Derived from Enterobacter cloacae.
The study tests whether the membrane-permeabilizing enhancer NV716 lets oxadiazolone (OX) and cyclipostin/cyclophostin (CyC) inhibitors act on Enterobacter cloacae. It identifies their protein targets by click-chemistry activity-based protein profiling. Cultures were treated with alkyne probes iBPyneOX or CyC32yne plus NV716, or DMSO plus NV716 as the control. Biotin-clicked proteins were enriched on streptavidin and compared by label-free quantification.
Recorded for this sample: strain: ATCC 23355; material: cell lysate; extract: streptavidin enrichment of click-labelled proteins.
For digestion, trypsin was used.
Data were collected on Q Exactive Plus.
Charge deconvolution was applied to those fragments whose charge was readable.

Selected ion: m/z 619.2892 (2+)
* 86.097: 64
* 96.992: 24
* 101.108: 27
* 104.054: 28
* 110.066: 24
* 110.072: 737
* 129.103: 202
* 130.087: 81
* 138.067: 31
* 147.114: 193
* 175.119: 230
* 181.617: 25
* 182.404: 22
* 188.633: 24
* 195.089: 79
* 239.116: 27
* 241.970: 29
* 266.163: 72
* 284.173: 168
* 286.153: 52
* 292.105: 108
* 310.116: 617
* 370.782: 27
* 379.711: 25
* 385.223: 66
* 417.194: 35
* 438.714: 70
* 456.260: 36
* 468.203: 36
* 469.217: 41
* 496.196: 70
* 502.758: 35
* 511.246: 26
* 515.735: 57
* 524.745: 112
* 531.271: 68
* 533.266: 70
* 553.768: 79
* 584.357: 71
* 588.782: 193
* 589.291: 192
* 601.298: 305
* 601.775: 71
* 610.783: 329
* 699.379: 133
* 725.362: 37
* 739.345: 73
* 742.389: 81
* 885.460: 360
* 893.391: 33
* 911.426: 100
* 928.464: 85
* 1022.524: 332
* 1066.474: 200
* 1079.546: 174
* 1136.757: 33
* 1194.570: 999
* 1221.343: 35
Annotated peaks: 147.114 = y1 | 284.173 = y2 | 385.223 = y3 | 456.260 = y4 | 742.389 = y6 | 928.464 = y7 | 533.266 = y8++ | 310.116 = b3 | 496.196 = b4 | 129.103 = y1-H2O | 130.087 = y1-NH3 | 266.163 = y2-H2O | 725.362 = y6-NH3 | 292.105 = b3-H2O | 468.203 = a4 | 610.783 = precursor-NH3++ | 101.108 = Imm-K | 110.072 = Imm-H
Peptide matches:
1. DGHWDK[+43.0058]ATHK, probability 65%
2. another sequence or form, probability 35%
Precursor neutral mass: 1236.564 Da